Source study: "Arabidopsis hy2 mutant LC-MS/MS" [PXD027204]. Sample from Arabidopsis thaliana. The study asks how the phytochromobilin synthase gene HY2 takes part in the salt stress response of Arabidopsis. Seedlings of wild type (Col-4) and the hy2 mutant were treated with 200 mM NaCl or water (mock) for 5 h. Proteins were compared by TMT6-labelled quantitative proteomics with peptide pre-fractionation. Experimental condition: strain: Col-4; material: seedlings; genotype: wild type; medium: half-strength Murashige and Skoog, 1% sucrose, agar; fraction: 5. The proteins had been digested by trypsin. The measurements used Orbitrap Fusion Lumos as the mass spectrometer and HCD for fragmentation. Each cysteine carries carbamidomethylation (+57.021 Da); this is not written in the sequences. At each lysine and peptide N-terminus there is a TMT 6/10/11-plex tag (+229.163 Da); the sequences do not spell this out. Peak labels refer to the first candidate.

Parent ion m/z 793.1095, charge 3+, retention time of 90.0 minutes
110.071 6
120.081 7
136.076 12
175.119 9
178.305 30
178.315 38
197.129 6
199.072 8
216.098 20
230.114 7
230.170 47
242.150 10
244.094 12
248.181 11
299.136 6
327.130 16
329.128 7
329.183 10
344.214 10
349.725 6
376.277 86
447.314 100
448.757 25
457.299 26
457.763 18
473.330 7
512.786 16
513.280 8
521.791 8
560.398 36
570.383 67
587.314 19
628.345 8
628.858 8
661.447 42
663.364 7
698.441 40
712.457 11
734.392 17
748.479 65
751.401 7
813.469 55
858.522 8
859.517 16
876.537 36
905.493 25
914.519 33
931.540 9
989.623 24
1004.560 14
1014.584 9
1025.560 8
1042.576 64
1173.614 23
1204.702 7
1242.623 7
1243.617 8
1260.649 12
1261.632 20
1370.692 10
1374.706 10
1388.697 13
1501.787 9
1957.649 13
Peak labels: 216.098 = int(SQ) | 230.114 = int(TQ) | 230.170 = intact tag | 242.150 = int(IQ) | 244.094 = int(QD) | 329.183 = int(SQL) | 344.214 = b(1) | 376.277 = y(1) | 447.314 = y(2) | 457.299 = b(2) | 560.398 = y(3) | 570.383 = b(3) | 661.447 = y(4) | 698.441 = b(4) | 748.479 = y(5) | 813.469 = b(5) | 858.522 = y(6)-H2O | 859.517 = y(6)-NH3 | 876.537 = y(6) | 914.519 = b(6) | 989.623 = y(7) | 1014.584 = a(7) | 1042.576 = b(7) | 1173.614 = b(8) | 1204.702 = y(9) | 1243.617 = b(9)-NH3 | 1260.649 = b(9) | 1370.692 = b(10)-H2O | 1388.697 = b(10) | 1501.787 = b(11)
Peptide call: NLIQDTQMSQLQSTLAK
Probability: 99%
Mods: only the fixed ones; Formula: C96[13C]8H179N25[15N]2O33S; Precursor mass error: -0.9 ppm; Share of listed intensity explained: 68%; Backbone bonds with an ion: 16 of 16; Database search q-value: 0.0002; Precursor neutral mass: 2376.307 Da